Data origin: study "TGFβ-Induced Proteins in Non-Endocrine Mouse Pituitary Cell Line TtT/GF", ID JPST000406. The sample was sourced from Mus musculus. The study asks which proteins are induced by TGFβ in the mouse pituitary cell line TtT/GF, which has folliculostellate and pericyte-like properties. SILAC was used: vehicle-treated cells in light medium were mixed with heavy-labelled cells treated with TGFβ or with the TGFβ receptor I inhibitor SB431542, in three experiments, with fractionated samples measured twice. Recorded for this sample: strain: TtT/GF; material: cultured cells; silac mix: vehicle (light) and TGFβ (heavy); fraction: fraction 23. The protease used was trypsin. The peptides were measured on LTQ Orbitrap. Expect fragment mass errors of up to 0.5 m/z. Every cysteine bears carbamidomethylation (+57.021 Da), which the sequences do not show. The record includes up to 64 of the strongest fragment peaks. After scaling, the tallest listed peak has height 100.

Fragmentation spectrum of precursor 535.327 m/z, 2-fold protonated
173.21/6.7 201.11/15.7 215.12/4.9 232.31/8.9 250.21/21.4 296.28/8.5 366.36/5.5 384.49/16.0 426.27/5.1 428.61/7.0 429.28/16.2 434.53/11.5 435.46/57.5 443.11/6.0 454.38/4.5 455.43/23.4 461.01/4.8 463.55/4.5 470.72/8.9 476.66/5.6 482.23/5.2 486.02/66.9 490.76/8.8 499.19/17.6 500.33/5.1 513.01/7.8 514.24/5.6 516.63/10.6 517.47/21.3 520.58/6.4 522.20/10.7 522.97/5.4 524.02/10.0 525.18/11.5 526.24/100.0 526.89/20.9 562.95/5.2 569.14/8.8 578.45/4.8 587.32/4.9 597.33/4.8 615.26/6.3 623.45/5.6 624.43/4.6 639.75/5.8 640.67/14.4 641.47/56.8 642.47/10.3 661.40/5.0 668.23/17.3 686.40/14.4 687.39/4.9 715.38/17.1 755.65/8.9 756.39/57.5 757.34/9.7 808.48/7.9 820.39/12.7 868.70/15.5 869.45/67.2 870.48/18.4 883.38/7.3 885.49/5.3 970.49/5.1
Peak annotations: 250.21 y2+ +PK[Label:13C(6)], 384.49 y3+ +K[Label:13C(6)], 455.43 y4+ +A, 641.47 y5+ +W, 756.39 y6+ +D, 869.45 y7+ +L, 435.46 y7++, 970.49 y8+ +T, 486.02 y8++, 201.11 b2+ +VT, 429.28 b4+ +LD, 615.26 b5+ +W, 686.40 b6+ +A, 820.39 b7+ +K[Label:13C(6)], 232.31 y2-H2O+, 366.36 y3-H2O+, 623.45 y5-H2O+, 296.28 b3-H2O+, 597.33 b5-H2O+, 668.23 b6-H2O+, 173.21 a2+, 587.32 a5+, 526.24 prec-H2O++, 642.47 y5+ M+1, 687.39 b6+ M+1, 757.34 y6+ M+1, 870.48 y7+ M+1
Shortlist:
  VTLDWAK[Label:13C(6)]PK[Label:13C(6)] (almost certain, 99%)
PTMs: a heavy SILAC label on K7 and a heavy SILAC label on K9 | Monoisotopic mass: 1068.6370 Da | Intensity explained: 67% | Backbone bonds with an ion: 7 of 8 | Protein match: Nucleolin (Ncl, P09405) | Location: 637-645 | Taxon: Mus musculus | Order taken from the database: P8-K9